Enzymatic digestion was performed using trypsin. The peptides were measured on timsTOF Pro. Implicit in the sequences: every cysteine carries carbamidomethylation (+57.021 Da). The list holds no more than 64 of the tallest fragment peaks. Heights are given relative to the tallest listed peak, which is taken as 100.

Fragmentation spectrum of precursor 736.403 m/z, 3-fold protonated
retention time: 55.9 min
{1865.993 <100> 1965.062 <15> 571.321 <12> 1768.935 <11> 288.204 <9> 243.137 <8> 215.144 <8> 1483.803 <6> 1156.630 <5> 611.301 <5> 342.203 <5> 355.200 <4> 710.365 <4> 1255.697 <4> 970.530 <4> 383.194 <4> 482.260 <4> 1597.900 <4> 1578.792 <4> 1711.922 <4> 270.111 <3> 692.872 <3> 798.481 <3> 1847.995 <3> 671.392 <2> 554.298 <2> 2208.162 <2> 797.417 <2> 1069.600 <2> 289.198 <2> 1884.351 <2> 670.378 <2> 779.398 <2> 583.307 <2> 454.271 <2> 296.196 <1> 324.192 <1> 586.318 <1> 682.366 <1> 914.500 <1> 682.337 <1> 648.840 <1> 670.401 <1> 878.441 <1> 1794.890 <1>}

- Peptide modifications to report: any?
  Modifications to report: none.

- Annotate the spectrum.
  1865.993 y18
1965.062 y19
571.321 y5
1768.935 y17
288.204 y2
243.137 b2
1483.803 y14
1156.630 y11
611.301 b6
342.203 b3
1255.697 y12
970.530 y9
383.194 int. PGDI
482.260 int. PGDIV
1711.922 y16
692.872 y13(2+)
798.481 y7
1847.995 y18-18
554.298 y5-17
1069.600 y10
670.378 y6
583.307 a6
324.192 b3-18

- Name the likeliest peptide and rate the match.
  EIVPGDIVEVSVGDKVPADIR
Confidence: 99%
Alternative assignments: none found